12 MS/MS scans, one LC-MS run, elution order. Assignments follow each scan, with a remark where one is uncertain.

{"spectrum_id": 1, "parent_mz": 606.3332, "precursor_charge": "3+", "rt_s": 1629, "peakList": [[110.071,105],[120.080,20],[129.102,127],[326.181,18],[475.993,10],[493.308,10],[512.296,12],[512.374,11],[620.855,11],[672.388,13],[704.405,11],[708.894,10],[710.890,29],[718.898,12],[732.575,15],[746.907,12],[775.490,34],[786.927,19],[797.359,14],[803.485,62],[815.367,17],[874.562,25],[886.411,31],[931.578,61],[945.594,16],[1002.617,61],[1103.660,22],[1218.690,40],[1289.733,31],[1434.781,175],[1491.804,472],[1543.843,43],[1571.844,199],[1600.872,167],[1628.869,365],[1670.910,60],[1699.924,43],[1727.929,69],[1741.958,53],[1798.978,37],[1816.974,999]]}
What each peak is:
326.181: y(3)
815.367: y(8)
886.411: y(9)
803.485: b(7)
931.578: b(8)
1002.617: b(9)
1103.660: b(10)
1218.690: b(11)
1289.733: b(12)
710.890: b(13) 2+
1491.804: b(14)
1628.869: b(15)
1727.929: b(16)
797.359: y(8)-H2O
1741.958: y(16)-H2O
672.388: b(6)-H2O
775.490: a(7)
1600.872: a(15)
1699.924: a(16)
1816.974: precursor
110.071: immonium H
Candidates: {"GKRGKYIKATDAMAHVA": "99%"}
Neutral mass: 1815.978 Da
Order not fixed by the main ion series: G1-I7

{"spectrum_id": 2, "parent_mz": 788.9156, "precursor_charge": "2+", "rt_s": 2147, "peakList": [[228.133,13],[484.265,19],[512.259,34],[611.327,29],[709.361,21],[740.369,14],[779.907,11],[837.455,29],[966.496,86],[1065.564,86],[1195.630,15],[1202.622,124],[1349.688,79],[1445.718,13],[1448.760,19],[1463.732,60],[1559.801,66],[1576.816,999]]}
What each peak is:
709.361: y(6)
837.455: y(7)
966.496: y(8)
1065.564: y(9)
1202.622: y(10)
1349.688: y(11)
1448.760: y(12)
228.133: b(3)
512.259: b(5)
611.327: b(6)
740.369: b(7)
1195.630: b(11)
1445.718: b(13)
484.265: a(5)
779.907: precursor-H2O 2+
1576.816: precursor
Candidates: {"AGVFHVEKNGRYSI": "99%"}
Neutral mass: 1575.817 Da
Order not fixed by the main ion series: A1-G2, N9-R11, Y12-S13

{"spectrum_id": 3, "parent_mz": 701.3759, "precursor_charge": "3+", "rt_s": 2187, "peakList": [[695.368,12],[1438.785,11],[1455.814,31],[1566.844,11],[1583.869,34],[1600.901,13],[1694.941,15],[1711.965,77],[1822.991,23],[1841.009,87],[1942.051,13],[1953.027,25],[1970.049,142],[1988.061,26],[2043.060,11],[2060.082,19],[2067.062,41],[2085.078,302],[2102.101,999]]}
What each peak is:
1455.814: b(12)
1583.869: b(13)
1711.965: b(14)
1841.009: b(15)
1970.049: b(16)
1438.785: b(12)-NH3
1566.844: b(13)-NH3
1694.941: b(14)-NH3
1822.991: b(15)-H2O
1953.027: b(16)-NH3
1942.051: a(16)
695.368: precursor-H2O 3+
2102.101: precursor
Candidates: {"RRASWRIISSIEQKEEN": "90%"}
Neutral mass: 2101.106 Da
Order not fixed by the main ion series: R1-E12

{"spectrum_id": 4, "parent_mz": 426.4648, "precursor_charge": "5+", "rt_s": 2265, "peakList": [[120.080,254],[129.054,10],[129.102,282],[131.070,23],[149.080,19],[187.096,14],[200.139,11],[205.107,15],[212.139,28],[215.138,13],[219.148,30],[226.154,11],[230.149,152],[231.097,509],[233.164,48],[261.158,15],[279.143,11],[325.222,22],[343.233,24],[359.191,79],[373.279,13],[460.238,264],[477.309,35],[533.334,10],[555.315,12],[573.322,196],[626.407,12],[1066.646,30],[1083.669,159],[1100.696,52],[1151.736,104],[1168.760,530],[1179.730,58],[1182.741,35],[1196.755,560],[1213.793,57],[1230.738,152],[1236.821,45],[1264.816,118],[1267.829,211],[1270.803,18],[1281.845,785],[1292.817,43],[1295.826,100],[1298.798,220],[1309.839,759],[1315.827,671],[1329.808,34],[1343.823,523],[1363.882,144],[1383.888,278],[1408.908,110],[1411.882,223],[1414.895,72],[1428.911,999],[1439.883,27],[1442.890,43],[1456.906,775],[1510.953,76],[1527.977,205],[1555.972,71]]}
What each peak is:
231.097: y(2)
359.191: y(3)
460.238: y(4)
573.322: y(5)
626.407: b(5)
1083.669: b(9)
1196.755: b(10)
1309.839: b(11)
1456.906: b(12)
1555.972: b(13)
555.315: y(5)-H2O
120.080: b(2)-NH3 2+
1066.646: b(9)-NH3
533.334: b(9)-H2O 2+
1179.730: b(10)-NH3
1292.817: b(11)-NH3
1439.883: b(12)-NH3
1168.760: a(10)
1281.845: a(11)
1428.911: a(12)
1527.977: a(13)
325.222: int ITK-H2O
343.233: int ITK
Candidates: {"RVTIRKSKNILFVITKPD": "99%"}
Neutral mass: 2127.288 Da
Order not fixed by the main ion series: R1-R5, K6-N9, P17-D18

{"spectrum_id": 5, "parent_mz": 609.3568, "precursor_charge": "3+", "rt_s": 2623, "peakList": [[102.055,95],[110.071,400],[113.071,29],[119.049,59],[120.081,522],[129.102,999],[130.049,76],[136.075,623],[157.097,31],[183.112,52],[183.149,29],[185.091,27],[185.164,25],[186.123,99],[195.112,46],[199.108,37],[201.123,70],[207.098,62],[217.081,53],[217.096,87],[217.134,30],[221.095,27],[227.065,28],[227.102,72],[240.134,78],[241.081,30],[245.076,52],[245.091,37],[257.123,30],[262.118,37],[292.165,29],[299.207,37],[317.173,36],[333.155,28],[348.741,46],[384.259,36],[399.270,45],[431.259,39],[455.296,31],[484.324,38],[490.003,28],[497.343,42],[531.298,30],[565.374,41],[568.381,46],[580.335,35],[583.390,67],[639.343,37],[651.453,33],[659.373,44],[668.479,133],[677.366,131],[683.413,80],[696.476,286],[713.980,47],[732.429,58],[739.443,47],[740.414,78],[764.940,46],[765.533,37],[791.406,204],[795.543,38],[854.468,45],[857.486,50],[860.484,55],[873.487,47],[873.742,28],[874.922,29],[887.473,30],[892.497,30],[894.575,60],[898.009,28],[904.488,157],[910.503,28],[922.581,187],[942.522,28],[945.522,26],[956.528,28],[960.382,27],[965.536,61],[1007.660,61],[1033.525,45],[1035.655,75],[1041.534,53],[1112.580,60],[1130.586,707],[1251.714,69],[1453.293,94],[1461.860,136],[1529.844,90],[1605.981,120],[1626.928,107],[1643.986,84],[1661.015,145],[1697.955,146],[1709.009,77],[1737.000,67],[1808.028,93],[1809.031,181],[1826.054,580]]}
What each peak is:
221.095: y(2)
677.366: y(7)
791.406: y(8)
904.488: y(9)
1033.525: y(10)
1130.586: y(11)
1626.928: y(16)
1697.955: y(17)
299.207: b(3)
484.324: b(5)
583.390: b(6)
696.476: b(7)
348.741: b(7) 2+
922.581: b(9)
1035.655: b(10)
1605.981: b(16)
1737.000: b(17)
887.473: y(9)-NH3
1112.580: y(11)-H2O
183.112: b(2)-NH3
565.374: b(6)-H2O
860.484: b(17)-NH3 2+
668.479: a(7)
894.575: a(9)
1007.660: a(10)
1709.009: a(17)
1826.054: precursor
384.259: int VGKV
639.343: int PELNGK
102.055: immonium E
Candidates: {"KAVGKVIPELNGKLTGMA": "99%"}
Neutral mass: 1825.049 Da
Order not fixed by the main ion series: G4-K5, G12-G16

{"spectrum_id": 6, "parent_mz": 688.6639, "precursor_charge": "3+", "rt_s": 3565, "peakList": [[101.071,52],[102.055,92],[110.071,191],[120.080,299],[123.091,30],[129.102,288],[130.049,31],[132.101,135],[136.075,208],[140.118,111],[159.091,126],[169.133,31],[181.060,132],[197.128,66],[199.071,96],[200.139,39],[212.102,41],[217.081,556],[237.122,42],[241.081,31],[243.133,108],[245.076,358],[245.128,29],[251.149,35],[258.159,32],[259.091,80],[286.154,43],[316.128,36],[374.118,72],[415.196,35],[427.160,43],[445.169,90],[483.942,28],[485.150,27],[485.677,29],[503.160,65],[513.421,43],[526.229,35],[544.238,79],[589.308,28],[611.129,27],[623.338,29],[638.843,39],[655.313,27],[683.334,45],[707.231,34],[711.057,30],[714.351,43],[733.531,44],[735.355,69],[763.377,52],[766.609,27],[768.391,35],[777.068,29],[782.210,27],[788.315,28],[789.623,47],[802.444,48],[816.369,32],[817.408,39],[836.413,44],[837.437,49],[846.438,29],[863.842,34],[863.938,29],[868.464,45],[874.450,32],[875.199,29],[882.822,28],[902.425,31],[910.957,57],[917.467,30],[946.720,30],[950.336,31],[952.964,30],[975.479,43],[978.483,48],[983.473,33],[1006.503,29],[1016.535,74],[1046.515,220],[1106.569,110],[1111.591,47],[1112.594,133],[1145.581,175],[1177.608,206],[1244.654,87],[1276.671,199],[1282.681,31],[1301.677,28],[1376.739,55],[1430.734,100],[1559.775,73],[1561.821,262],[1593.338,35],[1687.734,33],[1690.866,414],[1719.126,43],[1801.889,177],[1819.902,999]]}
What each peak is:
132.101: y(1)
735.355: y(6)
978.483: y(8)
1106.569: y(9)
1177.608: y(10)
589.308: y(10) 2+
1276.671: y(11)
638.843: y(11) 2+
1561.821: y(13)
1690.866: y(14)
1819.902: y(15)
245.076: b(2)
374.118: b(3)
503.160: b(4)
788.315: b(6)
763.377: b(13) 2+
902.425: b(15) 2+
243.133: y(2)-H2O
1801.889: y(15)-H2O
485.150: b(4)-H2O
217.081: a(2)
169.133: int PV-CO
197.128: int PV
200.139: int AK
241.081: int EE-H2O
258.159: int WV-CO
259.091: int EE
286.154: int WV
316.128: int EW
415.196: int EWV
427.160: int EEW-H2O
445.169: int EEW
544.238: int EEWV
102.055: immonium E
136.075: immonium Y
159.091: immonium W
Candidates: {"DEEEWVVAKDKPVYDEL": "99%"}
Neutral mass: 2062.970 Da
Order not fixed by the main ion series: D1-E2, W5-V6, D10-K11, P12-V13, Y14-D15

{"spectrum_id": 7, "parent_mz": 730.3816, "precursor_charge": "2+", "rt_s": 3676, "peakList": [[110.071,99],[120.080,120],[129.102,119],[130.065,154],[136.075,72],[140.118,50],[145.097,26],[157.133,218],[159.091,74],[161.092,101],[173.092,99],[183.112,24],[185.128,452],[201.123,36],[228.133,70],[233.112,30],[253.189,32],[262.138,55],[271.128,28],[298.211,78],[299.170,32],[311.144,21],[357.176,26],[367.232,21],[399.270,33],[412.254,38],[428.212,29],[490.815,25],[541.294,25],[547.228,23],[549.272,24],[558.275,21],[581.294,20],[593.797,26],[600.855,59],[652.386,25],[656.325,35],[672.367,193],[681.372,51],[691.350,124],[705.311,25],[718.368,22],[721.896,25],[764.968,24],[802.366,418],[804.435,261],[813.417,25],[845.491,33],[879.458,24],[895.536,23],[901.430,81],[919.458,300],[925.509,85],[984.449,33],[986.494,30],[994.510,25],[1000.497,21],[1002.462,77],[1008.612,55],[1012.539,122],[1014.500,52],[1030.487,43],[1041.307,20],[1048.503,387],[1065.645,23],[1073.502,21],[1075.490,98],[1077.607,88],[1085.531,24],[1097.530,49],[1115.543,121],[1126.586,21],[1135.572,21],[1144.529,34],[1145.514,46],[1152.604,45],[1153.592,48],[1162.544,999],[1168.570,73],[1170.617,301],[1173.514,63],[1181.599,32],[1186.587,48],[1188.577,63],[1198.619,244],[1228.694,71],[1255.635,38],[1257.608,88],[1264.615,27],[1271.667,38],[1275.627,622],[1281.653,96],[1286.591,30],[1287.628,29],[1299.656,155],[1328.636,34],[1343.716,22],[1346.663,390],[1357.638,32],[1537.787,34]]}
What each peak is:
161.092: y(2)
262.138: y(3)
691.350: y(6)
804.435: y(7)
919.458: y(8)
1048.503: y(9)
1162.544: y(10)
1275.627: y(11)
1346.663: y(12)
185.128: b(2)
298.211: b(3)
412.254: b(4)
541.294: b(5)
656.325: b(6)
925.509: b(8)
1012.539: b(9)
1198.619: b(10)
1299.656: b(11)
1030.487: y(9)-H2O
1144.529: y(10)-H2O
1145.514: y(10)-NH3
1257.608: y(11)-H2O
1181.599: b(10)-NH3
1281.653: b(11)-H2O
157.133: a(2)
1170.617: a(10)
1271.667: a(11)
145.097: int TA-CO
173.092: int TA
228.133: int LN
299.170: int ALN
357.176: int LNE
428.212: int ALNE
159.091: immonium W
Candidates: {"IALNEDLRSWTAA": "50%", "LALNEDLRSWTAA": "50%"}
These differ only by I and L, which have the same mass.
Neutral mass: 1458.749 Da

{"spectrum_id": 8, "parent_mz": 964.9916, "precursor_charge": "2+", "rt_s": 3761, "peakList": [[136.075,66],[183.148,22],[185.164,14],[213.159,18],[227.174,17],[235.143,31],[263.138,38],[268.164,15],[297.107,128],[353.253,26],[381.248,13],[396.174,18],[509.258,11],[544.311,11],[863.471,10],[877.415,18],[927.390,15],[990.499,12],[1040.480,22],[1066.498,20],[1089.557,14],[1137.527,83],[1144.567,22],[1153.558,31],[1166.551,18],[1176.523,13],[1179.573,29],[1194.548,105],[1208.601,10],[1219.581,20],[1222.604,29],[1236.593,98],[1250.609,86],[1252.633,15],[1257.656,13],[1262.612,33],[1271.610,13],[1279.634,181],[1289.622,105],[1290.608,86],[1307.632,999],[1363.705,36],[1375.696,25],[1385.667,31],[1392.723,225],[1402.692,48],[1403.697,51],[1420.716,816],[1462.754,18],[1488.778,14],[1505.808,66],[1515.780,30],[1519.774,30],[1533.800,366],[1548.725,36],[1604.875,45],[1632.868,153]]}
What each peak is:
297.107: y(2)
396.174: y(3)
509.258: y(4)
1066.498: y(10)
1222.604: y(11)
1385.667: y(12)
1548.725: y(13)
268.164: b(3)
381.248: b(4)
544.311: b(5)
863.471: b(7)
1179.573: b(10)
1236.593: b(11)
1307.632: b(12)
1420.716: b(13)
1533.800: b(14)
1632.868: b(15)
1289.622: b(12)-H2O
1290.608: b(12)-NH3
1402.692: b(13)-H2O
1403.697: b(13)-NH3
1515.780: b(14)-H2O
353.253: a(4)
1208.601: a(11)
1279.634: a(12)
1392.723: a(13)
1505.808: a(14)
1604.875: a(15)
185.164: int LV-CO
213.159: int LV
227.174: int IL
235.143: int VY-CO
263.138: int VY
136.075: immonium Y
Candidates: {"LGPIYYRDSNGAILVYD": "99%"}
Neutral mass: 1927.969 Da
Order not fixed by the main ion series: L1-P3, D8-N10, Y16-D17

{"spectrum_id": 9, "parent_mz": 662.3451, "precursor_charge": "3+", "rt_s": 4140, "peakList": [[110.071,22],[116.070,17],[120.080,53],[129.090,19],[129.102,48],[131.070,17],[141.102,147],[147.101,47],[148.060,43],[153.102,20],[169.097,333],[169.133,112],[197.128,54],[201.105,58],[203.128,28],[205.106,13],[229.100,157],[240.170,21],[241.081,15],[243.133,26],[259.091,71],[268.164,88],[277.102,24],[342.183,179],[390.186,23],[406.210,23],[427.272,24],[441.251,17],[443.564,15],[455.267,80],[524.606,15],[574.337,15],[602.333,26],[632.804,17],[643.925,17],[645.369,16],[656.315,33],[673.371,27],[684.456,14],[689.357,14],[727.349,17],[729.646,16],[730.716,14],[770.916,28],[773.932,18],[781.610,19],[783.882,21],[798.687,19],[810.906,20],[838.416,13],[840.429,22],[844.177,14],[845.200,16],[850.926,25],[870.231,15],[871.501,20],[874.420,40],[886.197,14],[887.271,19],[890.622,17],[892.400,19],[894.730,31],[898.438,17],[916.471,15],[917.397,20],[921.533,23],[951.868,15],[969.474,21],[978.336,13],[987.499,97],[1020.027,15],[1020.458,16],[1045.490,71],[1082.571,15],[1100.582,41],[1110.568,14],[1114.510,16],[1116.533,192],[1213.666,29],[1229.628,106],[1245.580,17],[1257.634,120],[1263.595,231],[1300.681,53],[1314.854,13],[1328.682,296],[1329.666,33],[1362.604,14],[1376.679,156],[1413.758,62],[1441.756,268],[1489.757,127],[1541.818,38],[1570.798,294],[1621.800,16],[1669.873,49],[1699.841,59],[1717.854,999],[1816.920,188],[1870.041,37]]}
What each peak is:
148.060: y(1)
277.102: y(2)
390.186: y(3)
917.397: y(8)
1045.490: y(9)
1116.533: y(10)
1263.595: y(11)
1376.679: y(12)
1489.757: y(13)
810.906: y(14) 2+
1717.854: y(15)
1816.920: y(16)
169.097: b(2)
268.164: b(3)
259.091: y(2)-H2O
1245.580: y(11)-H2O
1699.841: y(15)-H2O
850.926: y(15)-NH3 2+
141.102: a(2)
240.170: a(3)
169.133: int PV-CO
197.128: int PV
201.105: int PM-CO
229.100: int PM
243.133: int LE
342.183: int PMI
441.251: int VPMI
455.267: int PMII
602.333: int PMIIF
673.371: int PMIIFA
110.071: immonium H
120.080: immonium F
Candidates: {"APVPMIIFAKDGHFALEE": "99%"}
Neutral mass: 1984.013 Da
Order not fixed by the main ion series: A1-P2, D11-A15

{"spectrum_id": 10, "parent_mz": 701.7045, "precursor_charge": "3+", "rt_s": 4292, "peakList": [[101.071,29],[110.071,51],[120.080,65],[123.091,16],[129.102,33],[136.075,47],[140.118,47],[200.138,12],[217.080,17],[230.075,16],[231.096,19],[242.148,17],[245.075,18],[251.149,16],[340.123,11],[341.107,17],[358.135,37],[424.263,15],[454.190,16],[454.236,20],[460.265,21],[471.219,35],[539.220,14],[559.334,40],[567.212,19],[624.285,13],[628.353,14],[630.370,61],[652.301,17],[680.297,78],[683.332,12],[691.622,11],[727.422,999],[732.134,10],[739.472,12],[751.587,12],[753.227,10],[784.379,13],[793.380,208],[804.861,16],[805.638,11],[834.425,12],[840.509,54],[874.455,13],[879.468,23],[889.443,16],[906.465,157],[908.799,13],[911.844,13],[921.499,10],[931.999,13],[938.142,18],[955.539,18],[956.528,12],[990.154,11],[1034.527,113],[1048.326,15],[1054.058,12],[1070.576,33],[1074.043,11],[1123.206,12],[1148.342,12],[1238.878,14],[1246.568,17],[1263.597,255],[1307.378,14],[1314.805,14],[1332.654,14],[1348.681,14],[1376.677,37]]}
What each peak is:
460.265: y(3)
559.334: y(4)
630.370: y(5)
727.422: y(6)
840.509: y(7)
955.539: y(8)
245.075: b(2)
567.212: b(5)
680.297: b(6)
793.380: b(7)
906.465: b(8)
1034.527: b(9)
1263.597: b(11)
1376.677: b(12)
921.499: y(16)-NH3 2+
889.443: b(8)-NH3
1246.568: b(11)-NH3
217.080: a(2)
539.220: a(5)
652.301: a(6)
1348.681: a(12)
230.075: int ND
242.148: int LQ
251.149: int HL
358.135: int QND
424.263: int PAVR
471.219: int LQND
101.071: immonium Q
110.071: immonium H
Candidates: {"DEANHLLLQNDLPAVRWV": "99%"}
Neutral mass: 2102.092 Da
Order not fixed by the main ion series: D1-E2, A3-H5, R16-V18

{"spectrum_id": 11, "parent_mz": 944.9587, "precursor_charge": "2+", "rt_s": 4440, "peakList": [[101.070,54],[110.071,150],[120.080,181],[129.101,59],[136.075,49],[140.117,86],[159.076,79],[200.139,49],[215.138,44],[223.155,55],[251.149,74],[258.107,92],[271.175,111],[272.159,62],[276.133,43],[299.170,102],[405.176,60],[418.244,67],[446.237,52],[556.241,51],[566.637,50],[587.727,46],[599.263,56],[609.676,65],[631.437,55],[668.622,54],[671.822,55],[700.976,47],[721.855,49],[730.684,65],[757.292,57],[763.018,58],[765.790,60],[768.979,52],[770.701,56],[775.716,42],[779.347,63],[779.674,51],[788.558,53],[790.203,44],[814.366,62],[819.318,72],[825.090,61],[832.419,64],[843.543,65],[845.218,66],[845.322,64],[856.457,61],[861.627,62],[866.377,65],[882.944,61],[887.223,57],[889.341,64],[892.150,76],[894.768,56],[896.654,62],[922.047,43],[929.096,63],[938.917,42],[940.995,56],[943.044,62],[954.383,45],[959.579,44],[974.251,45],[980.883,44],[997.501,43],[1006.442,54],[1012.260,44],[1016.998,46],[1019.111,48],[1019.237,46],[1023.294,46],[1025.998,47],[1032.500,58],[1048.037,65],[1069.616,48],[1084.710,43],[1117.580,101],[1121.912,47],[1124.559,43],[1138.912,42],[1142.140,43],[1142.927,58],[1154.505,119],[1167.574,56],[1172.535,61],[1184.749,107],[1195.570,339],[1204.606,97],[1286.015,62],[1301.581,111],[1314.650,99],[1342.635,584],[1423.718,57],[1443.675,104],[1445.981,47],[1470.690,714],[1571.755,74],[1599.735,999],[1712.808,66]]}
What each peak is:
1443.675: y(12)
299.170: b(4)
446.237: b(5)
1032.500: b(10)
1195.570: b(11)
1342.635: b(12)
671.822: b(12) 2+
1470.690: b(13)
1599.735: b(14)
1712.808: b(15)
159.076: y(2)-H2O
272.159: y(3)-H2O
101.070: a(2)
271.175: a(4)
418.244: a(5)
1167.574: a(11)
258.107: int QE
276.133: int FQ
405.176: int FQE
120.080: immonium F
136.075: immonium Y
Candidates: {"AGGLFSIDRDYFQEIGT": "99%"}
Neutral mass: 1887.903 Da
Order not fixed by the main ion series: A1-L4, S6-D10, G16-T17

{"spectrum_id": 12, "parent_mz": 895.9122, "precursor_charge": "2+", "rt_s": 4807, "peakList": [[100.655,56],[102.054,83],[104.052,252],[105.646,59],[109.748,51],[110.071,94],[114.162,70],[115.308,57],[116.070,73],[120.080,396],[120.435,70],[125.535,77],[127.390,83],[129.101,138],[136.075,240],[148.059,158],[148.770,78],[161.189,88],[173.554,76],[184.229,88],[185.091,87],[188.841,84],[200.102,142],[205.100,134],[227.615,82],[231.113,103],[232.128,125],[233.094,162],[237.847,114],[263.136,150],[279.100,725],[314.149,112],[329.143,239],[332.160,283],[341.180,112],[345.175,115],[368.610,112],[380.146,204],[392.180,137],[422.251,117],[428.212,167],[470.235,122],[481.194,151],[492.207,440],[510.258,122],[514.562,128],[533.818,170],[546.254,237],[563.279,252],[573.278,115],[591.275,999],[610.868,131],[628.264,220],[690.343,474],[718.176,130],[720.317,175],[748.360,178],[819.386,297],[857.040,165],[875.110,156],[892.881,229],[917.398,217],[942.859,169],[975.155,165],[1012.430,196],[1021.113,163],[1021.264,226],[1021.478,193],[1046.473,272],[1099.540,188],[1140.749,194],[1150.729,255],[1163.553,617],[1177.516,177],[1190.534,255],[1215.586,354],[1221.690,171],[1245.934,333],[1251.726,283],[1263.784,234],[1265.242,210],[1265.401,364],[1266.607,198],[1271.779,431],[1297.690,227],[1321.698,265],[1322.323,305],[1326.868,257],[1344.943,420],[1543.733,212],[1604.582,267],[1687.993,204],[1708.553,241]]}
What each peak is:
148.059: y(1)
279.100: y(2)
380.146: y(3)
481.194: y(4)
628.264: y(5)
200.102: b(3)
329.143: b(4)
492.207: b(5)
591.275: b(6)
690.343: b(7)
819.386: b(8)
1163.553: b(12)
1046.473: b(11)-H2O
563.279: a(6)
345.175: int STGV
392.180: int EYV
102.054: immonium E
104.052: immonium M
120.080: immonium F
136.075: immonium Y
Candidates: {"AGAEYVVESTGVFTTME": "99%"}
Neutral mass: 1789.810 Da
Order not fixed by the main ion series: A1-A3, S9-V12

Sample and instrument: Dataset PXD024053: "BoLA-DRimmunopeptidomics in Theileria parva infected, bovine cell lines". The sample was taken from Bos taurus. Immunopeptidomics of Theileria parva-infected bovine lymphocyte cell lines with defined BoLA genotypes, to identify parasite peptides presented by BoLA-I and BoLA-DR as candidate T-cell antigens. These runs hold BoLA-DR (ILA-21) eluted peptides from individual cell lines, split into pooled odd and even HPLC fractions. These are peptides measured without any protease digest.